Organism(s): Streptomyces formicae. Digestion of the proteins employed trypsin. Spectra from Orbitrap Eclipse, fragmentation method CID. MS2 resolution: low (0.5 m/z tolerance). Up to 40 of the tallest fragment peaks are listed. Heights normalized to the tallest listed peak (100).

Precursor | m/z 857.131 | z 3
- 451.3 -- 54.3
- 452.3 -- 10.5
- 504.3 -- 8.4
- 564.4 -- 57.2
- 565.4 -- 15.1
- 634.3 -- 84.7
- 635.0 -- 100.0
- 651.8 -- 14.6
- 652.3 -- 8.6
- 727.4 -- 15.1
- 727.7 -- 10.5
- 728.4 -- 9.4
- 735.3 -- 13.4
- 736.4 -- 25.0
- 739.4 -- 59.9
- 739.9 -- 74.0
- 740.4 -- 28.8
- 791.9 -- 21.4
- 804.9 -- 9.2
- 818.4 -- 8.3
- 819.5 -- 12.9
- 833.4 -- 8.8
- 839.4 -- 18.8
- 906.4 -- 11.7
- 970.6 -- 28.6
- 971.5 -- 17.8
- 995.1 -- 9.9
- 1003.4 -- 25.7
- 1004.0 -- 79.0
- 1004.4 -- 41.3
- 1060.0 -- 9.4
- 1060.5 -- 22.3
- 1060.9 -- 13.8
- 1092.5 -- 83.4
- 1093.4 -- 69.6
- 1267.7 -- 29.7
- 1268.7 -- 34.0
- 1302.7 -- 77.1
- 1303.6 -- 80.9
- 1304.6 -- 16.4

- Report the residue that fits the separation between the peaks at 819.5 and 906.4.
  The peaks are 86.9 apart, matching serine (S) with residue mass 87.0.

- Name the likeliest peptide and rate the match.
  (+304.21)-QAWESGEPLPSLDQYLK(+304.21)
Est. probability: 99%

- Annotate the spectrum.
  451.3 y1; 452.3 y1 13C; 504.3 b2; 564.4 y2; 565.4 y2 13C; 634.3 y8²⁺; 651.8 b9²⁺; 727.4 y3; 739.9 y10²⁺; 819.5 b4; 906.4 b5; 970.6 y5; 971.5 y5 13C; 1004.0 b15²⁺; 1060.0 b16²⁺ or y16-H2O²⁺; 1092.5 b7; 1093.4 b7 13C; 1267.7 y8; 1302.7 b9

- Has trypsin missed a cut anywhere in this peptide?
  No missed sites.